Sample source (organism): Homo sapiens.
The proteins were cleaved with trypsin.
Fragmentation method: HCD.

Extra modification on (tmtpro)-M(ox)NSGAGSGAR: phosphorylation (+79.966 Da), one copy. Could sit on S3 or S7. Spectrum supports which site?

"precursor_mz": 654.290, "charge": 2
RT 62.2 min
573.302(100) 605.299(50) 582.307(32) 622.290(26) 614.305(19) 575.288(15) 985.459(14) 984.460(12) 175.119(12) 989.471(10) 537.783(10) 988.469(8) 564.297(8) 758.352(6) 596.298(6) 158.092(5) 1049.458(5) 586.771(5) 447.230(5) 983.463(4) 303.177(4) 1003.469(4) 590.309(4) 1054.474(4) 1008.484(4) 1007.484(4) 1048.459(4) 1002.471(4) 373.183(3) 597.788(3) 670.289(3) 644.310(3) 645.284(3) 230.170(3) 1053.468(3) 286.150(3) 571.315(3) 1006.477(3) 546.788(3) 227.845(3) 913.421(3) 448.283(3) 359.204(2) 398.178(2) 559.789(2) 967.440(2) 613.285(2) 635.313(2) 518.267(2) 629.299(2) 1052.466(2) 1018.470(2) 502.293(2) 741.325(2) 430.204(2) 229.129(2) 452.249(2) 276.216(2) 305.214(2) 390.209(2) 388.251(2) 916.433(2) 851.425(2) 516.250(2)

Supporting ion data: y(5)+ at 447.230, y(6)+ at 518.267 and y(7)+ at 575.288. Fit: S3, not S7. The answer is S3, corresponding to (tmtpro)-M(ox)NS(ph)GAGSGAR.

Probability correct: 99%
Peak assignments:
* 158.092 = y(1)-NH3+
* 175.119 = y(1)+
* 229.129 = y(2)-NH3+
* 286.150 = y(3)-NH3+
* 303.177 = y(3)+
* 305.214 = tag ion
* 373.183 = y(4)-NH3+
* 390.209 = y(4)+
* 430.204 = y(5)-NH3+
* 447.230 = y(5)+
* 452.249 = b(1)+
* 502.293 = b(2)-CH4SO+
* 518.267 = y(6)+
* 575.288 = y(7)+
* 605.299 = p-H3PO4++
* 622.290 = p-CH4SO++
* 635.313 = b(3)-H3PO4+
* 644.310 = y(8)-H3PO4+
* 645.284 = p-H2O++
* 758.352 = y(9)-H3PO4+